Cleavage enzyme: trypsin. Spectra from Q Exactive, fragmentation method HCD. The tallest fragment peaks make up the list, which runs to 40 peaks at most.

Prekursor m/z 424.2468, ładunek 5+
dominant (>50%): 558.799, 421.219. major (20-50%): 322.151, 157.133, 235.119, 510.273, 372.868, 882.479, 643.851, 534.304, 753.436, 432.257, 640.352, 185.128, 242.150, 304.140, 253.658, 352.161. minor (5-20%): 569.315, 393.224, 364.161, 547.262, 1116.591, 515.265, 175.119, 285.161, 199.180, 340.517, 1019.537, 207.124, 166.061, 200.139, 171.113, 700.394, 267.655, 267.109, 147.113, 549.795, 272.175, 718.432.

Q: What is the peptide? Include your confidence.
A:
* PSHVLLAIGLPHEIAHGSLR (near certain)

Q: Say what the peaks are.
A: 175.119 y1, 432.257 y4, 569.315 y5, 285.161 y5 2+, 640.352 y6, 753.436 y7, 882.479 y8, 1019.537 y9, 510.273 y9 2+, 340.517 y9 3+, 1116.591 y10, 558.799 y10 2+, 372.868 y10 3+, 643.851 y12 2+, 700.394 y13 2+, 322.151 b3, 421.219 b4, 534.304 b5, 267.655 b5 2+, 549.795 y10-H2O 2+, 304.140 b3-H2O, 393.224 a4, 157.133 internal LA-CO, 171.113 internal IG, 185.128 internal LA, 207.124 internal PH-CO, 235.119 internal PH, 242.150 internal AIG, 267.109 internal HE, 364.161 internal PHE

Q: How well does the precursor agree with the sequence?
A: Error in ppm: +3.3 (calculated m/z 424.2454).

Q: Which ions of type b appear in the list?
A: b3, b4 and b5.